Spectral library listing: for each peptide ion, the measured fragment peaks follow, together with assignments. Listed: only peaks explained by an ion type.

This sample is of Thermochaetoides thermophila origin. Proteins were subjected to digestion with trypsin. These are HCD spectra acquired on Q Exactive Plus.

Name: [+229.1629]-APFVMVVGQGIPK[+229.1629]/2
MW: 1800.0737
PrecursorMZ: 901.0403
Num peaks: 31
120.080 7 imm(F)
217.133 4 internal PF-CO
230.170 70 whole tag
245.128 7 internal PF
273.212 18 a1
301.206 37 b1
344.195 9 internal PFV
376.274 26 y1
473.327 100 y2
475.237 7 internal PFVM
517.334 4 a3
545.329 11 b3
574.305 6 internal PFVMV
586.412 5 y3
616.400 6 a4
626.411 5 y4-NH3
643.438 9 y4
644.392 16 b4
747.444 4 a5
775.436 27 b5
828.513 22 y6
874.504 26 b6
892.530 6 precursor-NH3²⁺
927.583 11 y7
973.573 18 b7
1026.647 7 y8
1030.597 6 b8
1157.687 11 y9
1215.671 14 b10
1328.759 13 b11
1500.867 10 y12
Certainty: very strong, 99%